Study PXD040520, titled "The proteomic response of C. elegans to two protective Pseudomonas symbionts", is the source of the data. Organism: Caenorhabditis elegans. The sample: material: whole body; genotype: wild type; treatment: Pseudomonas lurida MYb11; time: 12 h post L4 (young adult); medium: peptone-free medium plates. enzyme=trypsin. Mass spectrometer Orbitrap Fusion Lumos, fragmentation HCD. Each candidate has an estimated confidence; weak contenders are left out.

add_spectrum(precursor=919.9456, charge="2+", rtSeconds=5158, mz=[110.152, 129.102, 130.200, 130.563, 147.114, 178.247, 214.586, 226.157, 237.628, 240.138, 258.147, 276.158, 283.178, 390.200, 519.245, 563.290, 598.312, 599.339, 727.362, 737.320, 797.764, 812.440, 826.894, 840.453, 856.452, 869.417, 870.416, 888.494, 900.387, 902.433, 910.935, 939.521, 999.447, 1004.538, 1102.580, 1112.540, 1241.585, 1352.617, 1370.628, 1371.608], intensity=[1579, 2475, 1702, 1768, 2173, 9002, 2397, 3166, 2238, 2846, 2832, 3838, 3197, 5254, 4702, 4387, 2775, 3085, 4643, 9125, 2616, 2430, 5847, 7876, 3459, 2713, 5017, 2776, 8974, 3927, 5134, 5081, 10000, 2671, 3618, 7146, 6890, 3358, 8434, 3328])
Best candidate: VSGPKEEIVYSMENEK
Reliability: very strong, 99%
Modifications: none
Formula: C79H127N19O29S
Calculated mass: 1837.8768 Da
Precursor error: -0.1 ppm
Cleavages seen: 12 of 15
Precursor neutral mass: 1837.877 Da
Fragment assignments:
m/z 999.447: y8
m/z 737.320: y6
m/z 900.387: y7
m/z 1370.628: y11
m/z 840.453: b8
m/z 1112.540: y9
m/z 1241.585: y10
m/z 826.894: y14^2
m/z 390.200: y3
m/z 910.935: parent-18^2
m/z 939.521: b9
m/z 870.416: y15^2
m/z 519.245: y4
m/z 727.362: b7
m/z 276.158: y2
m/z 1102.580: b10
m/z 1352.617: y11-18
m/z 283.178: internal GPK
m/z 226.157: internal PK
m/z 258.147: y2-18
m/z 598.312: b6
m/z 129.102: y1-18
m/z 147.114: y1